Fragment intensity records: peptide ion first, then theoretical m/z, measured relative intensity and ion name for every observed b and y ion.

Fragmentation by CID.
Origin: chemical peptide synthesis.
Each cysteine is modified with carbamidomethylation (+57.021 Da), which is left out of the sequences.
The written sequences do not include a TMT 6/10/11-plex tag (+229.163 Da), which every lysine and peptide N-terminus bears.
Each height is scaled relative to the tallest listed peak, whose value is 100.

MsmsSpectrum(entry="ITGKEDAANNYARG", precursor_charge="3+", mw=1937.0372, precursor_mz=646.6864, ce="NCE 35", peaks=[(343.254,10,"b(1)"),(429.794,4,"b(4)(2+)"),(444.302,4,"b(2)"),(466.241,2,"y(4)"),(494.316,15,"b(5)(2+)"),(501.323,1,"b(3)"),(551.829,100,"b(6)(2+)"),(580.284,4,"y(5)"),(587.348,9,"b(7)(2+)"),(622.866,14,"b(8)(2+)"),(679.888,19,"b(9)(2+)"),(694.327,4,"y(6)"),(719.368,2,"y(11)(2+)"),(736.909,38,"b(10)(2+)"),(747.879,14,"y(12)(2+)"),(765.364,5,"y(7)"),(798.402,49,"y(13)(2+)"),(818.441,14,"b(11)(2+)"),(836.401,71,"y(8)"),(853.959,12,"b(12)(2+)"),(951.428,6,"y(9)"),(1080.470,2,"y(10)")])

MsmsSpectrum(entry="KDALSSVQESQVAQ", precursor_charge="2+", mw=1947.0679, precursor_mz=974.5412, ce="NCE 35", peaks=[(580.358,3,"b(7)(2+)"),(644.387,7,"b(8)(2+)"),(708.909,24,"b(9)(2+)"),(752.425,15,"b(10)(2+)"),(773.492,21,"b(3)"),(789.374,2,"y(7)"),(816.454,97,"b(11)(2+)"),(865.988,77,"b(12)(2+)"),(886.576,5,"b(4)"),(888.442,1,"y(8)"),(901.507,100,"b(13)(2+)"),(1060.640,3,"b(6)"),(1159.709,10,"b(7)"),(1175.590,2,"y(11)"),(1287.767,7,"b(8)"),(1416.810,7,"b(9)"),(1503.842,3,"b(10)"),(1631.901,2,"b(11)")])

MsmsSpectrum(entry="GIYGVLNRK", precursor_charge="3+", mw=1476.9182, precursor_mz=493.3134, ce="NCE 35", peaks=[(266.692,29,"y(2)(2+)"),(287.192,4,"b(1)"),(323.714,51,"y(3)(2+)"),(376.276,57,"y(1)"),(380.256,8,"y(4)(2+)"),(400.276,100,"b(2)"),(429.790,8,"y(5)(2+)"),(458.301,39,"y(6)(2+)"),(532.377,2,"y(2)"),(539.832,18,"y(7)(2+)"),(551.832,24,"b(8)(2+)"),(563.339,4,"b(3)"),(596.374,8,"y(8)(2+)"),(620.361,33,"b(4)"),(646.420,4,"y(3)"),(719.429,51,"b(5)"),(759.504,2,"y(4)"),(832.513,22,"b(6)")])

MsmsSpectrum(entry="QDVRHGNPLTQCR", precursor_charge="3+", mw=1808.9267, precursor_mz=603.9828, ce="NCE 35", peaks=[(358.229,3,"b(1)"),(364.716,2,"b(4)(2+)"),(473.256,73,"b(2)"),(518.778,8,"b(7)(2+)"),(541.762,2,"y(9)(2+)"),(564.256,4,"y(4)"),(567.304,2,"b(8)(2+)"),(572.324,3,"b(3)"),(623.846,5,"b(9)(2+)"),(669.346,100,"y(11)(2+)"),(674.370,2,"b(10)(2+)"),(726.860,2,"y(12)(2+)"),(728.425,1,"b(4)"),(738.399,4,"b(11)(2+)"),(774.393,10,"y(6)"),(818.415,2,"b(12)(2+)"),(888.436,1,"y(7)"),(945.457,3,"y(8)"),(1082.516,4,"y(9)")])

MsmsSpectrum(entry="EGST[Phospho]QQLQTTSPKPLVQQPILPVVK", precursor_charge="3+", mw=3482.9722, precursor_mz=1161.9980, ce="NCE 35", peaks=[(359.213,4,"b(1)"),(376.276,16,"y(1)"),(416.234,3,"b(2)"),(475.344,13,"y(2)"),(497.847,1,"y(7)(2+)"),(503.266,3,"b(3)"),(574.413,2,"y(3)"),(625.905,1,"y(9)(2+)"),(671.465,77,"y(4)"),(684.280,4,"b(4)"),(731.982,2,"y(11)(2+)"),(780.508,8,"y(12)(2+)"),(784.549,22,"y(5)"),(812.339,3,"b(5)"),(897.633,5,"y(6)"),(940.397,13,"b(6)"),(959.137,3,"y(13)(2+)"),(962.993,30,"b(13)(2+)"),(994.686,100,"y(7)"),(1007.663,45,"y(14)(2+)"),(1011.519,2,"b(14)(2+)"),(1051.179,31,"y(15)(2+)"),(1053.482,19,"b(7)"),(1068.061,28,"b(15)(2+)"),(1101.703,24,"y(16)(2+)"),(1117.595,40,"b(16)(2+)"),(1152.227,1,"y(17)(2+)"),(1181.540,32,"b(8)"),(1216.256,14,"y(18)(2+)"),(1245.654,59,"b(18)(2+)"),(1250.803,21,"y(9)"),(1272.798,23,"y(19)(2+)"),(1282.588,2,"b(9)"),(1294.180,3,"b(19)(2+)"),(1336.828,12,"y(20)(2+)"),(1349.872,19,"y(10)"),(1350.722,21,"b(20)(2+)"),(1383.635,4,"b(10)"),(1400.857,45,"y(21)(2+)"),(1407.264,31,"b(21)(2+)"),(1462.956,2,"y(11)"),(1470.667,2,"b(11)"),(1491.364,3,"y(22)(2+)"),(1505.325,6,"b(23)(2+)"),(1534.880,2,"y(23)(2+)"),(1554.859,9,"b(24)(2+)"),(1560.009,33,"y(12)"),(1563.391,4,"y(24)(2+)"),(1567.720,1,"b(12)"),(1924.978,4,"b(13)")])

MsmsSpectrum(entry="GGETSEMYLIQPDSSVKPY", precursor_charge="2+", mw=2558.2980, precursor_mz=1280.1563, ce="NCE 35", peaks=[(473.256,3,"b(3)"),(574.303,3,"b(4)"),(636.392,7,"y(3)"),(661.335,4,"b(5)"),(735.460,2,"y(4)"),(790.378,17,"b(6)"),(822.492,2,"y(5)"),(909.524,28,"y(6)"),(921.419,21,"b(7)"),(1024.551,3,"y(7)"),(1084.482,44,"b(8)"),(1121.604,57,"y(8)"),(1141.093,100,"b(17)(2+)"),(1189.619,1,"b(18)(2+)"),(1197.566,53,"b(9)"),(1249.663,15,"y(9)"),(1310.650,47,"b(10)"),(1362.747,12,"y(10)"),(1438.708,55,"b(11)"),(1475.831,10,"y(11)"),(1638.894,6,"y(12)"),(1650.788,16,"b(13)"),(1737.820,1,"b(14)"),(1769.935,3,"y(13)"),(1824.852,1,"b(15)"),(1923.921,3,"b(16)")])

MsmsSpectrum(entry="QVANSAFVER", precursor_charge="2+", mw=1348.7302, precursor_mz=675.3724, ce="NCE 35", peaks=[(304.162,4,"y(2)"),(358.229,77,"b(1)"),(403.230,6,"y(3)"),(457.297,45,"b(2)"),(528.334,27,"b(3)"),(550.298,10,"y(4)"),(621.336,12,"y(5)"),(642.377,37,"b(4)"),(708.367,16,"y(6)"),(729.409,18,"b(5)"),(800.446,65,"b(6)"),(822.410,28,"y(7)"),(893.448,84,"y(8)"),(947.515,61,"b(7)"),(992.516,100,"y(9)"),(1046.583,38,"b(8)"),(1175.626,64,"b(9)")])

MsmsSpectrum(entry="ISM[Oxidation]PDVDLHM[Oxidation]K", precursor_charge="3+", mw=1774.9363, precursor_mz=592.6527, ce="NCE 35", peaks=[(330.689,44,"y(3)(2+)"),(343.254,7,"b(1)"),(376.276,33,"y(1)"),(387.231,100,"y(4)(2+)"),(430.286,5,"b(2)"),(494.278,77,"y(6)(2+)"),(523.311,56,"y(2)"),(577.322,49,"b(3)"),(600.318,5,"y(8)(2+)"),(627.323,21,"b(9)(2+)"),(660.370,23,"y(3)"),(700.841,19,"b(10)(2+)"),(717.352,9,"y(10)(2+)"),(773.454,7,"y(4)"),(789.401,47,"b(5)"),(888.481,9,"y(5)"),(1003.497,47,"b(7)"),(1116.581,21,"b(8)")])

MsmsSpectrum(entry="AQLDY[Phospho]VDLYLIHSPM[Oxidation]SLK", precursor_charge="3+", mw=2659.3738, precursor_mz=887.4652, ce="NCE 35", peaks=[(301.207,9,"b(1)"),(376.276,36,"y(1)"),(410.744,3,"y(5)(2+)"),(429.266,8,"b(2)"),(454.260,4,"y(6)(2+)"),(489.360,10,"y(2)"),(522.789,22,"y(7)(2+)"),(542.350,6,"b(3)"),(576.392,9,"y(3)"),(579.331,10,"y(8)(2+)"),(635.873,15,"y(9)(2+)"),(657.377,28,"b(4)"),(717.405,10,"y(10)(2+)"),(723.427,8,"y(4)"),(773.947,30,"y(11)(2+)"),(820.480,100,"y(5)"),(831.460,13,"y(12)(2+)"),(877.442,50,"b(12)(2+)"),(880.995,1,"y(13)(2+)"),(900.407,16,"b(5)"),(907.512,73,"y(6)"),(920.958,88,"b(13)(2+)"),(969.484,4,"b(14)(2+)"),(999.475,8,"b(6)"),(1002.509,20,"y(14)(2+)"),(1043.002,6,"b(15)(2+)"),(1044.571,49,"y(7)"),(1060.023,4,"y(15)(2+)"),(1086.518,3,"b(16)(2+)"),(1114.502,82,"b(7)"),(1116.565,16,"y(16)(2+)"),(1143.060,6,"b(17)(2+)"),(1157.655,10,"y(8)"),(1180.594,5,"y(17)(2+)"),(1227.586,39,"b(8)"),(1270.739,5,"y(9)"),(1390.649,25,"b(9)"),(1433.802,2,"y(10)"),(1503.733,21,"b(10)"),(1546.886,1,"y(11)"),(1616.817,38,"b(11)"),(1753.876,1,"b(12)")])

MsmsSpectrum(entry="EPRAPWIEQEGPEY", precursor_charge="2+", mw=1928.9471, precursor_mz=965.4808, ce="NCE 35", peaks=[(359.213,22,"b(1)"),(408.177,6,"y(3)"),(465.198,6,"y(4)"),(540.314,4,"b(7)(2+)"),(594.241,3,"y(5)"),(604.835,16,"b(8)(2+)"),(612.367,8,"b(3)"),(668.864,24,"b(9)(2+)"),(683.404,8,"b(4)"),(722.299,4,"y(6)"),(733.385,80,"b(10)(2+)"),(761.896,29,"b(11)(2+)"),(780.457,1,"b(5)"),(786.378,4,"y(13)(2+)"),(810.423,13,"b(12)(2+)"),(851.342,4,"y(7)"),(874.944,100,"b(13)(2+)"),(966.536,1,"b(6)"),(1079.620,19,"b(7)"),(1208.662,26,"b(8)"),(1247.558,5,"y(10)"),(1318.595,3,"y(11)"),(1336.721,13,"b(9)"),(1465.764,14,"b(10)"),(1474.696,1,"y(12)"),(1522.785,14,"b(11)"),(1571.749,41,"y(13)")])

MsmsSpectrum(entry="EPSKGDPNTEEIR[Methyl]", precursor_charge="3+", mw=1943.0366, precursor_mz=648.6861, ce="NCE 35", peaks=[(302.219,9,"y(2)"),(331.179,3,"y(5)(2+)"),(359.213,7,"b(1)"),(431.261,2,"y(3)"),(436.727,1,"y(7)(2+)"),(450.781,1,"b(4)(2+)"),(536.806,100,"b(6)(2+)"),(757.399,7,"b(10)(2+)"),(793.423,18,"y(12)(2+)"),(821.920,36,"b(11)(2+)"),(872.447,53,"y(7)"),(878.462,6,"b(12)(2+)"),(1072.604,2,"b(6)")])